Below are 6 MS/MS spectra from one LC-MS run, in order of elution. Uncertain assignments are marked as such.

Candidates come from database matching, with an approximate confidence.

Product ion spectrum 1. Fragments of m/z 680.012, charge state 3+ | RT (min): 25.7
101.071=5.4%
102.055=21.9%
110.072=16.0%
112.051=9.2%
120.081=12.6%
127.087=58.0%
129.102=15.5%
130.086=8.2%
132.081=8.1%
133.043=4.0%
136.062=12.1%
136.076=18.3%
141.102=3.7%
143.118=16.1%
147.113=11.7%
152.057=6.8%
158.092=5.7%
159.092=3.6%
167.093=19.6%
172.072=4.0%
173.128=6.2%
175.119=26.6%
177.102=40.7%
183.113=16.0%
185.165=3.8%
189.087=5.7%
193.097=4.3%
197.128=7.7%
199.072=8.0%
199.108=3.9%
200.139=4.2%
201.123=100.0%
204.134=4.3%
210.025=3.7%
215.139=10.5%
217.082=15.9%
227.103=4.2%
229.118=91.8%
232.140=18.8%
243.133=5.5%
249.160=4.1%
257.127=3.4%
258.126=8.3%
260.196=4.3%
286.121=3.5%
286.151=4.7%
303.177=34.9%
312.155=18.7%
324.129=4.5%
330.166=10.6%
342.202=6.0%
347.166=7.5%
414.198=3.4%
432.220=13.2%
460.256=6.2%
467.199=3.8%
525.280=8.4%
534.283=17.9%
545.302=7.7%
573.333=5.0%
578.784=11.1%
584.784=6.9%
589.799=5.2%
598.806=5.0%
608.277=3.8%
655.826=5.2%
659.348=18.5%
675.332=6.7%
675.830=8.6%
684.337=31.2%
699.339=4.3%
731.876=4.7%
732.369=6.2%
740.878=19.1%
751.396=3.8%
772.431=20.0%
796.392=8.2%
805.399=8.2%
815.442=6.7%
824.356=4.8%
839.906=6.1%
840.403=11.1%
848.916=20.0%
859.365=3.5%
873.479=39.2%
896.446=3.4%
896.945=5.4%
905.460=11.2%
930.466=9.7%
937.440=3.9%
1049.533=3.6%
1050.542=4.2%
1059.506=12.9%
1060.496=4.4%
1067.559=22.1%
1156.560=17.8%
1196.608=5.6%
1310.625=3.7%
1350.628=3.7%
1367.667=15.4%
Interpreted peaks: 175.12 y1 +R | 303.18 y2 +Q | 432.22 y3 +E | 545.30 y4 +I | 659.35 y5 +N | 772.43 y6 +L | 873.48 y7 +T | 1067.56 y8 +H[Carbamidomethyl] | 534.28 y8^2+ | 1196.61 y9 +E | 598.81 y9^2+ | 655.83 y10^2+ +N | 1367.67 y11 +G | 684.34 y11^2+ | 740.88 y12^2+ +I | 805.40 y13^2+ +E | 848.92 y14^2+ +S | 905.46 y15^2+ +L | 229.12 b2 +VE | 342.20 b3 +L | 158.09 y1-NH3 | 286.15 y2-NH3 | 1050.54 y8-NH3 | 525.28 y8-H2O^2+ | 589.80 y9-H2O^2+ | 1350.63 y11-NH3 | 675.33 y11-H2O^2+ | 675.83 y11-NH3^2+ | 731.88 y12-H2O^2+ | 732.37 y12-NH3^2+ | 796.39 y13-H2O^2+ | 839.91 y14-H2O^2+ | 840.40 y14-NH3^2+ | 896.45 y15-H2O^2+ | 896.95 y15-NH3^2+ | 201.12 a2 | 172.07 internal GN | 189.09 internal SE-CO | 197.13 internal TL-H2O | 199.07 internal SE-H2O | 215.14 internal TL | 217.08 internal SE | 243.13 internal EL | 312.16 internal ELS-H2O | 324.13 internal EH[Carbamidomethyl] | 330.17 internal ELS | 414.20 internal EIGN | 101.07 immonium Q | 102.06 immonium E | 110.07 immonium H
Hits:
1. VELSEIGNEH[Carbamidomethyl]TLNIEQR: 0.90
Cleavages seen: 15 of 16; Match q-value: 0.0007; Stretches of unproven order: V1-E2

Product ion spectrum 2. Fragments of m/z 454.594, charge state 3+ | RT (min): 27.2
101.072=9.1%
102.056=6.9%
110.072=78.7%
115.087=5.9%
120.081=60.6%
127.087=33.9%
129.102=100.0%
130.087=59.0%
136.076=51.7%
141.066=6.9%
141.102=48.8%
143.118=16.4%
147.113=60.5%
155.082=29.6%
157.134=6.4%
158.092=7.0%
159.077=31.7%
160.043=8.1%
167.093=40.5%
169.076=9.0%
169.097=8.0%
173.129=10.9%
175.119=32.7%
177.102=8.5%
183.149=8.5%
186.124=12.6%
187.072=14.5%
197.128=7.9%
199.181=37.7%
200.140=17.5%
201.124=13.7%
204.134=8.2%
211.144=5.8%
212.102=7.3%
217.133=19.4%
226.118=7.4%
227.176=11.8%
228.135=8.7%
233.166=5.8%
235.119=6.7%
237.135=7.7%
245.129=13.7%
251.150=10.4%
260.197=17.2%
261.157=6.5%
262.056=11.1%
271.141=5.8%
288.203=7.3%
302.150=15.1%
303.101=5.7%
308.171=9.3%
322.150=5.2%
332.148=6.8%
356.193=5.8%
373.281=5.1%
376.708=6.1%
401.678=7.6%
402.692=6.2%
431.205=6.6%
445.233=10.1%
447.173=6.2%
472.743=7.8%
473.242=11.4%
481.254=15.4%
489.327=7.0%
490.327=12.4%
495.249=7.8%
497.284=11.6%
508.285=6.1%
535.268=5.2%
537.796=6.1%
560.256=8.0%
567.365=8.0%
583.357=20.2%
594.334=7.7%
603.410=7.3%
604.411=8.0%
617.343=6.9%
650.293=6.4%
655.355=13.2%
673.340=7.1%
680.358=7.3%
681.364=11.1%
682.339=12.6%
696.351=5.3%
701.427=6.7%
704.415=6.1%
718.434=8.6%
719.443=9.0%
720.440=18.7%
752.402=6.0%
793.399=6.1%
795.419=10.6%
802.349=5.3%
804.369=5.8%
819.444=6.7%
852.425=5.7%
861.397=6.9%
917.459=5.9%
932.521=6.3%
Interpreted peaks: 147.11 y1 +K | 260.20 y2 +L | 373.28 y3 +L | 567.37 y4 +H[Carbamidomethyl] | 704.42 y5 +H | 819.44 y6 +D | 932.52 y7 +I | 617.34 y10^2+ +GPF | 186.12 b2 +KG | 795.42 b7 | 495.25 b8^2+ +H[Carbamidomethyl] | 129.10 y1-H2O | 130.09 y1-NH3 | 169.10 b2-NH3 | 302.15 internal GPF | 445.23 internal HH[Carbamidomethyl]L | 447.17 internal DHH[Carbamidomethyl] | 473.24 internal PFID | 560.26 internal IDHH[Carbamidomethyl] | 110.07 immonium H | 120.08 immonium F
Hits:
1. KGPFIDHH[Carbamidomethyl]LLK: 0.70
2. KGPFIDH[Carbamidomethyl]HLLK: 0.05
The peaks do not settle the modification site.

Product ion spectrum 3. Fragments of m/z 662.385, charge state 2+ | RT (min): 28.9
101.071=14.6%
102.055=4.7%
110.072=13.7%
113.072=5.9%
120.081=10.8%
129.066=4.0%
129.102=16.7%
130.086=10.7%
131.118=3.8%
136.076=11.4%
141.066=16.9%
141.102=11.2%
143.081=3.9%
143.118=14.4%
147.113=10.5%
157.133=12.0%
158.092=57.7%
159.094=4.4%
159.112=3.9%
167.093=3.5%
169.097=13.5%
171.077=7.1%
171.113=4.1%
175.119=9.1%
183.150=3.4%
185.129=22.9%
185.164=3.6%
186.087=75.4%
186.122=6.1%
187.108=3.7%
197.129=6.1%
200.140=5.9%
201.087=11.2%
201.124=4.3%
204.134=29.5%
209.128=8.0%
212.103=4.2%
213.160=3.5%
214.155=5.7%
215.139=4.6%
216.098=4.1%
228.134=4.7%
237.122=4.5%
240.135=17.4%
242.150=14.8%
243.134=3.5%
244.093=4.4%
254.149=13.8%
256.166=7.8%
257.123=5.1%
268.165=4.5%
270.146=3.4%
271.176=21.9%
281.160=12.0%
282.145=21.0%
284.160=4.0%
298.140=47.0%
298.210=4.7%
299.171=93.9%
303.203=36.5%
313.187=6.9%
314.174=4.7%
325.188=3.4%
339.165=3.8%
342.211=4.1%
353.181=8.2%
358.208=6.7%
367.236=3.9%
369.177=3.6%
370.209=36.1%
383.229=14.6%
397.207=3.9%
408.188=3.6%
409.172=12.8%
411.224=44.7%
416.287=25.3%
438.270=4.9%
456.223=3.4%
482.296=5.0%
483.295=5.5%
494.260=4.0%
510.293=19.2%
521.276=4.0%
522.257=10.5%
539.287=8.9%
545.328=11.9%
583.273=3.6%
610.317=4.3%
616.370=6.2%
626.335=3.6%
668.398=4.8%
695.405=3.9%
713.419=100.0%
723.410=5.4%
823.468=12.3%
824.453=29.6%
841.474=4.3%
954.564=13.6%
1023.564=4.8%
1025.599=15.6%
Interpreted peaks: no assignments
Hits: no confident match

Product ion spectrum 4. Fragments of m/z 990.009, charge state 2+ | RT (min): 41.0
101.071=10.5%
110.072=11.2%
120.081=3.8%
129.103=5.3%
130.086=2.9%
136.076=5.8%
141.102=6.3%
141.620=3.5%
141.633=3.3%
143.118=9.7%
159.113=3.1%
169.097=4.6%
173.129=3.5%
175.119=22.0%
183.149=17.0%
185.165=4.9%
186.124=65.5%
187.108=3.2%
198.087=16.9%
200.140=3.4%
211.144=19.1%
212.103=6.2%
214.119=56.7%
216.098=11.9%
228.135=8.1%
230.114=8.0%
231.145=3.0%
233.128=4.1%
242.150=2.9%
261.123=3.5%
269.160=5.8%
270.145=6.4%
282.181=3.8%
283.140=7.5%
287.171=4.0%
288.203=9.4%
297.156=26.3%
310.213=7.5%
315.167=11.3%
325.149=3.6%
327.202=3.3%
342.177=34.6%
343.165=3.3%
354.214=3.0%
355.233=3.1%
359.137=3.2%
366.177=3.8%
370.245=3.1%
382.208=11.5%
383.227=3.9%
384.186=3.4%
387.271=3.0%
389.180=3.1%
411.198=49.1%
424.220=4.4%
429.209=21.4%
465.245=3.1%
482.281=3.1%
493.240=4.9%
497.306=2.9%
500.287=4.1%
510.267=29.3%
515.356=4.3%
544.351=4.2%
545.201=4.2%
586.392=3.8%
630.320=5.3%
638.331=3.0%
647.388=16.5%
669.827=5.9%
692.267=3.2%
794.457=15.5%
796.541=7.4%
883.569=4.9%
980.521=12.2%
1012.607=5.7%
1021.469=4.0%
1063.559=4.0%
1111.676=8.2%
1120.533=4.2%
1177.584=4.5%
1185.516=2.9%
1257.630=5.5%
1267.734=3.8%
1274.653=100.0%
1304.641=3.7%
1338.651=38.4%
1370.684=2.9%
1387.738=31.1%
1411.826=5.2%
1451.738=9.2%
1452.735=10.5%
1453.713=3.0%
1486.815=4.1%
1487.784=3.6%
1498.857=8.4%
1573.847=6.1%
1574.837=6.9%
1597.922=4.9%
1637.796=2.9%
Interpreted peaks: 175.12 y1 +R | 288.20 y2 +L | 387.27 y3 +V | 647.39 y5 +PY | 794.46 y6 +F | 980.52 y8 +GE | 1338.65 y11 +PNM[Oxidation] | 669.83 y11^2+ | 1451.74 y12 +L | 214.12 b2 +[Carbamidomethyl]-GV | 342.18 b3 +Q | 429.21 b4 +S | 370.25 y3-NH3 | 1063.56 y9-CH4SO | 1274.65 y11-CH4SO | 1387.74 y12-CH4SO | 1486.82 y13-CH4SO | 1573.85 y14-CH4SO | 325.15 b3-NH3 | 411.20 b4-H2O | 510.27 b5-H2O | 186.12 a2 | 159.11 internal SV-CO | 169.10 internal SV-H2O | 183.15 internal LP-CO | 187.11 internal SV | 198.09 internal QS-H2O | 200.14 internal VQ-CO | 211.14 internal LP | 212.10 internal PN | 216.10 internal QS | 228.14 internal VQ | 233.13 internal PY-CO | 261.12 internal PY | 297.16 internal VQS-H2O | 310.21 internal VLP | 315.17 internal VQS | 359.14 internal PNM[Oxidation] | 545.20 internal PNM[Oxidation]GE | 692.27 internal PNM[Oxidation]GEF | 101.07 immonium Q | 120.08 immonium F | 136.08 immonium Y | 1452.74 y12 13C | 1574.84 y14-CH4SO 13C
Hits:
1. [Carbamidomethyl]-GVQSVLPNM[Oxidation]GEFPYVLR: 0.75

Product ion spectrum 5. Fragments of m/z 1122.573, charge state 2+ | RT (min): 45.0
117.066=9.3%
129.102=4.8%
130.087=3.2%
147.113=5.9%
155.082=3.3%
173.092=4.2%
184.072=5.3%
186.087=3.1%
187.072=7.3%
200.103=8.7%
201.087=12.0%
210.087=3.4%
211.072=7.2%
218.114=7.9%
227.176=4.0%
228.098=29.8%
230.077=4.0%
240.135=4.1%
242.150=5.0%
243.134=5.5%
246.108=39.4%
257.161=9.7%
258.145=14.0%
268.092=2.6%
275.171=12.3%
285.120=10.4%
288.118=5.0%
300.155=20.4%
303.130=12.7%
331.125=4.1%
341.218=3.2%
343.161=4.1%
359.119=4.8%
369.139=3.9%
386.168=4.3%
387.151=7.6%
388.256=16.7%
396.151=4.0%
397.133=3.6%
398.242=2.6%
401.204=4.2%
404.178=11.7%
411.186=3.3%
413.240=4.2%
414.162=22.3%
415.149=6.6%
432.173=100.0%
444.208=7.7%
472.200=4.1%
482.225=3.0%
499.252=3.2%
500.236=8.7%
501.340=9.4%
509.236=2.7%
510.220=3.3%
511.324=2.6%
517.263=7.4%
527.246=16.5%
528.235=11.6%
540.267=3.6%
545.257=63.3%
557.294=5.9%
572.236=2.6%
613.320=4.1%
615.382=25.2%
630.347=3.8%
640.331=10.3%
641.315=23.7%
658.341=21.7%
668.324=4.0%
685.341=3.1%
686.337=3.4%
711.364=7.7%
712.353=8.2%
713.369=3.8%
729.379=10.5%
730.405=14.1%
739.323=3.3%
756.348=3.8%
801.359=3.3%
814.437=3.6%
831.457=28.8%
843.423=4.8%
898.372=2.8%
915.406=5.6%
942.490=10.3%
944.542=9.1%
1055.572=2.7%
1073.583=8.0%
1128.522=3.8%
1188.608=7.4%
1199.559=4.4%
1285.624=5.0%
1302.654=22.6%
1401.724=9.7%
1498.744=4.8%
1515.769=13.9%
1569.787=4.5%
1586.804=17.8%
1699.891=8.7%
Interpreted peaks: 147.11 y1 +K | 275.17 y2 +Q | 388.26 y3 +L | 501.34 y4 +L | 615.38 y5 +N | 730.41 y6 +D | 831.46 y7 +T | 944.54 y8 +I | 1073.58 y9 +E | 1188.61 y10 +D | 1302.65 y11 +N | 1401.72 y12 +V | 1515.77 y13 +N | 1586.80 y14 +A | 1699.89 y15 +L | 246.11 b2 +[Carbamidomethyl]-ST | 303.13 b3 +G | 432.17 b4 +E | 545.26 b5 +L | 658.34 b6 +L | 729.38 b7 +A | 843.42 b8 +N | 942.49 b9 +V | 129.10 y1-H2O | 130.09 y1-NH3 | 257.16 y2-H2O | 258.15 y2-NH3 | 814.44 y7-NH3 | 1055.57 y9-H2O | 1285.62 y11-NH3 | 1498.74 y13-NH3 | 1569.79 y14-NH3 | 228.10 b2-H2O | 285.12 b3-H2O | 414.16 b4-H2O | 527.25 b5-H2O | 640.33 b6-H2O | 711.36 b7-H2O | 117.07 a1 | 218.11 a2 | 404.18 a4 | 517.26 a5 | 630.35 a6 | 186.09 internal AN | 187.07 internal GE | 227.18 internal LL | 230.08 internal ND | 242.15 internal LQ | 243.13 internal EL | 288.12 internal TGE | 300.16 internal GEL | 331.13 internal TDN | 341.22 internal NLL | 343.16 internal DNL | 359.12 internal NDE | 398.24 internal LANV | 401.20 internal TGEL | 413.24 internal GELL | 444.21 internal ITDN
Hits:
1. [Carbamidomethyl]-STGELLANVNDEITDNLLQK: 0.35

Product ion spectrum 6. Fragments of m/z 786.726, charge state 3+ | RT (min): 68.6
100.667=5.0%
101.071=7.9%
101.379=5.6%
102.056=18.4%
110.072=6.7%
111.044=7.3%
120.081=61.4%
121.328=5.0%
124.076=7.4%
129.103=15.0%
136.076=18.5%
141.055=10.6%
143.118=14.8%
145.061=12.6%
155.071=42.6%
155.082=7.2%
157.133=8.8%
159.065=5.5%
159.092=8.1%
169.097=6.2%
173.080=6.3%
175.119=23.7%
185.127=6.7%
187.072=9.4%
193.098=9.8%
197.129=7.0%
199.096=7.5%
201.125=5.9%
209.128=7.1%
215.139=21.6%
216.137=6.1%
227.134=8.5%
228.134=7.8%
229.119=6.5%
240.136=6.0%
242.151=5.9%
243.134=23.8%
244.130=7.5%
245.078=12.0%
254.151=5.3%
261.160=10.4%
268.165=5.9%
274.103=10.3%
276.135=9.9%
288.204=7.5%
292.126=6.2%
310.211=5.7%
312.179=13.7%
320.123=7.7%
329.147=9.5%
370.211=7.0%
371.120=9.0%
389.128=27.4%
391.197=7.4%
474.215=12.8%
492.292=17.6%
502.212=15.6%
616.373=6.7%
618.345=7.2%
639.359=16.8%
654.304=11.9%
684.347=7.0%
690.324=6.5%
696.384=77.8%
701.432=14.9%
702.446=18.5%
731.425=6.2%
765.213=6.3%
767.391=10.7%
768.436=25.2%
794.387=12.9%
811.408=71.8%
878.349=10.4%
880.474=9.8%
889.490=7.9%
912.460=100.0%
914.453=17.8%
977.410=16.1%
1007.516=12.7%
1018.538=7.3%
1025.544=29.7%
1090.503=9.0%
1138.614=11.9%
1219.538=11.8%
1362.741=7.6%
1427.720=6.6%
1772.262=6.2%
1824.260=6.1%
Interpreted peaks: 175.12 y1 +R | 288.20 y2 +L | 492.29 y4 +GF | 639.36 y5 +F | 696.38 y6 +G | 811.41 y7 +D | 912.46 y8 +T | 1025.54 y9 +L | 1138.61 y10 +I | 145.06 b2 +SG | 274.10 b3 +E | 389.13 b4 +D | 502.21 b5 +I | 878.35 b9 | 977.41 b10 +V | 1090.50 b11 +L | 1219.54 b12 +E | 794.39 y7-NH3 | 1007.52 y9-H2O | 1362.74 y12-H2O | 371.12 b4-H2O | 1427.72 b14-H2O | 187.07 internal GE | 197.13 internal LT-H2O | 201.13 internal DI-CO | 215.14 internal LT | 229.12 internal DI | 243.13 internal LE | 245.08 internal ED | 261.16 internal IF | 320.12 internal FGD | 329.15 internal GDGV | 102.06 immonium E | 120.08 immonium F
Hits:
1. SGEDIFGDGVLEILTDGFGFLR as its M+1 isotope: 0.99
Cleavages seen: 16 of 21; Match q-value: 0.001; Source protein: Transcription termination factor Rho (rho, A0A177NYE6); Stretches of unproven order: S1-G2, F6-G9, G19-F20

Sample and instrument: Sampled organism(s): Methylomonas sp. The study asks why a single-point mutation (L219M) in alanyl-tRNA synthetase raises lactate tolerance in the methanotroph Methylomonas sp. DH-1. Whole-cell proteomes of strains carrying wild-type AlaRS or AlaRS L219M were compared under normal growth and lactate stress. Experimental condition: strain: DH-1; material: cells; medium: nitrate mineral salts medium with 20% methane. Digestion: trypsin. The mass spectrometer used was Q Exactive Plus, with HCD as the fragmentation method.